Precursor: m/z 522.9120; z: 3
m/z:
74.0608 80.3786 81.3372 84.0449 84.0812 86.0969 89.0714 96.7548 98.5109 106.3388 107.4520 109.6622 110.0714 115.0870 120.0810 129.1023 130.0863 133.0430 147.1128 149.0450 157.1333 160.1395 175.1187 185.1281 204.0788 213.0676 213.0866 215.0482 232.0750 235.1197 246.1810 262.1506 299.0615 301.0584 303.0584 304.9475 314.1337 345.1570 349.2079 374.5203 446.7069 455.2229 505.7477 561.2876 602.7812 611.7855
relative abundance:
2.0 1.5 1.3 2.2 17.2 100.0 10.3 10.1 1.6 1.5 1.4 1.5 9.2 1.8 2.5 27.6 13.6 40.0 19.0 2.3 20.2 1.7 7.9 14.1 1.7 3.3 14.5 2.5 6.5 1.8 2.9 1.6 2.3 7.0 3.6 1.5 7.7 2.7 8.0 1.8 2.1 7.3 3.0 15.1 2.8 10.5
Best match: IAC(cam)PDTPNHPDTTK (very strong)
PTMs: carbamidomethylation on C3 | Molecular formula: C65H103N19O24S | Theoretical neutral mass: 1565.7144 Da | Precursor mass error: -0.2 ppm | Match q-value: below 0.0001 | Residues the ladder does not order: I1-A2, P4-D5, P7-H9, P10-D11
Annotation: y1+ (147.1128) | y1++ (74.0608) | y3+ (349.2079) | y5+ (561.2876) | y8++ (455.2229) | y9++ (505.7477) | y11++ (611.7855) | b2+ (185.1281) | b3+ (345.1570) | y1-H2O+ (129.1023) | y1-NH3+ (130.0863) | y8-NH3++ (446.7069) | y11-H2O++ (602.7812) | a2+ (157.1333) | internal AC(cam)-CO (204.0788) | internal PD (213.0866) | internal AC(cam) (232.0750) | internal HP (235.1197) | internal PDT (314.1337) | imm K-NH3 (84.0812) | imm L/I (86.0969) | imm H (110.0714) | imm C(cam) (133.0430)

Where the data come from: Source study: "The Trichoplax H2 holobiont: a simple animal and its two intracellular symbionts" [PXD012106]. The material is from Trichoplax sp. H2. Digestion of the proteins employed trypsin. Data were collected with HCD fragmentation on Q Exactive.